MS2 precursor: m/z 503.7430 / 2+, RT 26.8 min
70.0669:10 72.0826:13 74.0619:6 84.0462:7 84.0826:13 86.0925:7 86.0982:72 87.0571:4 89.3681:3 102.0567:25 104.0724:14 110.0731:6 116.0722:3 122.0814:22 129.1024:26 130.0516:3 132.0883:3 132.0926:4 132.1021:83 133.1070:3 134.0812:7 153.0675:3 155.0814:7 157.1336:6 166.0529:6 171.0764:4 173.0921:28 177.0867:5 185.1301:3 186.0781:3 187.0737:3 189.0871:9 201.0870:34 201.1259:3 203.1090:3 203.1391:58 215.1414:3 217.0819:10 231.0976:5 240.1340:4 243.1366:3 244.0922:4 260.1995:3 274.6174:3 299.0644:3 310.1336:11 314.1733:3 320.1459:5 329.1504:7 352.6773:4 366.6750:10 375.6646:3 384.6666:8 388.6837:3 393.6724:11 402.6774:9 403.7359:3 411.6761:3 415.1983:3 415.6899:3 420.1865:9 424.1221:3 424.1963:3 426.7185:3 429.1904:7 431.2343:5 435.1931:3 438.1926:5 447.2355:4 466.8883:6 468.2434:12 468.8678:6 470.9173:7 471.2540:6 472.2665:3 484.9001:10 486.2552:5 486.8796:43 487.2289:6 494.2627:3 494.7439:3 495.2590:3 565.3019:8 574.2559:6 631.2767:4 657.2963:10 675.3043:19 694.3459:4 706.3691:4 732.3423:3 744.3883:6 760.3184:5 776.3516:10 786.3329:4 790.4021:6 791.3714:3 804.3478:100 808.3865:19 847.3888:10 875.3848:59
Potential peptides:
* SERNSTEAL (0.99)
Molecular formula: C39H67N13O18
Error: -1.2 ppm
Intensity explained: 54%
Cleavages seen: 6 of 8
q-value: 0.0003
Protein match: E3 ubiquitin-protein ligase RLIM (RLIM, Q9NVW2)
Taxon: Homo sapiens
Order not fixed by the main ion series: S1-E2, R3-N4
Interpreted peaks: 86.0982 -> imm. L/I; 132.1021 -> y1; 133.1070 -> y1 isotope; 173.0921 -> int. EA-CO; 185.1301 -> y2-H2O; 189.0871 -> a2; 201.0870 -> int. EA; 203.1391 -> y2; 217.0819 -> b2; 231.0976 -> int. TE; 314.1733 -> y3-H2O; 329.1504 -> b6-H2O 2+; 393.6724 -> b7-H2O 2+; 402.6774 -> b7 2+; 429.1904 -> b8-H2O 2+; 438.1926 -> b8 2+; 487.2289 -> b4; 574.2559 -> b5; 657.2963 -> b6-H2O; 675.3043 -> b6; 776.3516 -> a7; 786.3329 -> b7-H2O; 790.4021 -> y7; 804.3478 -> b7; 847.3888 -> a8; 875.3848 -> b8

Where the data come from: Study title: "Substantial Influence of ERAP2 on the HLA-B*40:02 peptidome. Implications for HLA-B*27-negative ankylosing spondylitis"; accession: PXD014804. The sample material stems from Homo sapiens. Recorded for this sample: strain: HMy2.C1R transfected with HLA-B*40:02; material: B lymphoblastoid cells; extract: HLA class I-bound peptides (W6/32 immunoaffinity, acid elution). The experiment did not involve protease digestion of the sample. Instrument: Q Exactive, HCD.